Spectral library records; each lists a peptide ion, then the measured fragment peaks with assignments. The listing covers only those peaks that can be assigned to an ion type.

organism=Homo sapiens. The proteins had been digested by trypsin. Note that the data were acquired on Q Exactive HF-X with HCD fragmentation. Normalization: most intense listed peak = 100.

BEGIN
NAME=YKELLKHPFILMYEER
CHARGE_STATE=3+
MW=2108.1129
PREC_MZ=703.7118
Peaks
175.1187; I=41 "y1" / 292.1656; I=19 "b2" / 304.1610; I=25 "y2" / 358.2116; I=12 "internal PFI" / 421.2065; I=14 "b3"
578.8288; I=15 "b9++" / 596.2642; I=22 "y4" / 599.2997; I=17 "y9++" / 658.8239; I=13 "y10-H2O++" / 667.8326; I=11 "y10++"
727.3047; I=37 "y5" / 840.3845; I=100 "y6" / 844.9588; I=13 "y13++" / 909.4808; I=32 "y14++" / 953.4670; I=34 "y7"
1100.5396; I=15 "y8" / 1197.5928; I=57 "y9" / 1334.6415; I=14 "y10"
END
How sure: very strong, 99%

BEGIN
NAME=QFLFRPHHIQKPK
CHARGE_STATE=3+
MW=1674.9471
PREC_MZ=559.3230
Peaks
120.0809; I=19 "immonium F" / 129.1021; I=57 "y1-H2O" / 130.0860; I=6 "y1-NH3" / 147.1127; I=18 "y1" / 223.1535; I=5 "internal HI-CO"
226.1547; I=28 "y2-H2O" / 242.1486; I=10 "y4-NH3++" / 244.1648; I=57 "y2" / 248.1386; I=22 "a2" / 251.1489; I=5 "internal HI"
257.1585; I=7 "internal QK" / 258.1226; I=9 "b2-H2O" / 276.1328; I=9 "b2" / 372.2583; I=7 "y3" / 375.7340; I=18 "y6++"
500.3157; I=6 "y4" / 523.2758; I=7 "b8-H2O++" / 523.7708; I=11 "b8-NH3++" / 553.3187; I=53 "p-H2O+++" / 553.6500; I=100 "p-NH3+++"
579.8265; I=6 "b9-H2O++" / 580.3176; I=7 "b9-NH3++" / 613.4073; I=11 "y5" / 643.8421; I=7 "b10-H2O++" / 644.3643; I=26 "y10++"
675.3533; I=5 "b5-NH3" / 700.9155; I=34 "y11++" / 707.8953; I=10 "b11-H2O++" / 708.3922; I=14 "b11-NH3++" / 750.4497; I=5 "y6"
774.4480; I=9 "y12++" / 909.4710; I=19 "b7-NH3" / 1159.6188; I=5 "b9-NH3"
END
How sure: very strong, 99%

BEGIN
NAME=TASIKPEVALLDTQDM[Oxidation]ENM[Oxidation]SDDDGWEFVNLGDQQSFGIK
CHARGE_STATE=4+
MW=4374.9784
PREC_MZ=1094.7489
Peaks
316.1277; I=5 "internal WE" / 317.2177; I=22 "y3" / 326.1710; I=4 "internal PEV" / 355.1981; I=14 "b4-H2O" / 361.1837; I=6 "internal FVN"
373.2068; I=7 "b4" / 397.2060; I=4 "internal PEVA" / 449.2549; I=9 "b9++" / 464.2870; I=12 "y4" / 501.3059; I=5 "b5"
505.7955; I=6 "b10++" / 546.7854; I=5 "y10++" / 551.3177; I=18 "y5" / 670.3682; I=4 "b13++" / 679.3740; I=10 "y6"
790.3959; I=6 "y7-NH3" / 807.4283; I=14 "y7" / 826.4639; I=12 "b8" / 897.5046; I=18 "b9" / 905.4435; I=4 "y8-NH3"
922.4570; I=15 "y8" / 962.4465; I=5 "y9-NH3" / 979.4836; I=100 "y9" / 1010.5891; I=22 "b10" / 1092.5696; I=21 "y10"
1123.6699; I=14 "b11" / 1189.5780; I=9 "y11-NH3" / 1206.6093; I=53 "y11" / 1238.6870; I=11 "b12" / 1276.5428; I=4 "b23++"
1296.5480; I=5 "b24-NH3++" / 1305.0784; I=4 "b24++" / 1581.7642; I=5 "y14"
END
How sure: very strong, 99%